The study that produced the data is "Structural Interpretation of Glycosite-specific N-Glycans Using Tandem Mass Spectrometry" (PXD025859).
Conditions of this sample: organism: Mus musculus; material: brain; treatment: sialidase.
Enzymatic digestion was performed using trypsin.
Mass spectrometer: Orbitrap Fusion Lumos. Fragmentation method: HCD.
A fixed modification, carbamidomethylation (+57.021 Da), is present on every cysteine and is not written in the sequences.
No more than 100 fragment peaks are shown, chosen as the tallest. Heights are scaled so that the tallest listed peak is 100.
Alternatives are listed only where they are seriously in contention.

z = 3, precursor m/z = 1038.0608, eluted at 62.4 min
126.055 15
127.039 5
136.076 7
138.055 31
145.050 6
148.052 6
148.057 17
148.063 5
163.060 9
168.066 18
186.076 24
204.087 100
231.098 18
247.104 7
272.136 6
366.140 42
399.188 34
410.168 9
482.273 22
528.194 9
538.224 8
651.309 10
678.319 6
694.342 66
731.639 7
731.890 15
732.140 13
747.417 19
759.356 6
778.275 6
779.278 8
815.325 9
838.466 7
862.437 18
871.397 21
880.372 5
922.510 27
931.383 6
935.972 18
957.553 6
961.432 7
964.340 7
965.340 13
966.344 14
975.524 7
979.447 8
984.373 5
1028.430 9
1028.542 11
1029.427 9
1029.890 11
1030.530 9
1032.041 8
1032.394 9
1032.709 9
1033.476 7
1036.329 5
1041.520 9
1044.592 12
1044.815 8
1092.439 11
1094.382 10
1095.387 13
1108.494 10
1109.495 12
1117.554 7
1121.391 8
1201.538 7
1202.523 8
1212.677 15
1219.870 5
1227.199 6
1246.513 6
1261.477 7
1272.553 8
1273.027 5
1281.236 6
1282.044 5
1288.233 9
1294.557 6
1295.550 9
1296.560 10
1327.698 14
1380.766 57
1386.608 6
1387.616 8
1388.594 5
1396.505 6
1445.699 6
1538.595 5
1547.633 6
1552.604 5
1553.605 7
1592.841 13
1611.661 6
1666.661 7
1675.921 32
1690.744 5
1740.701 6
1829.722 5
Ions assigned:
- 651.309: y5
- 871.397: y7 +GY
- 1201.538: y10 +CGL
- 1387.616: y12 +GQ[Deamidated]
- 1547.633: y13 +C
- 931.383: y17^2
- 1036.329: b20^2
- 1121.391: b22^2 +GL
- 1396.505: b27-NH3^2
- 1032.394: parent-NH3^3
- 136.076: imm Y
Proposed peptides:
1) GGSGHCDCQ[Deamidated]AGYGGEACGQ[Deamidated]CGLGYFEAER (confidence 0.65)
Measured neutral mass: 3111.161 Da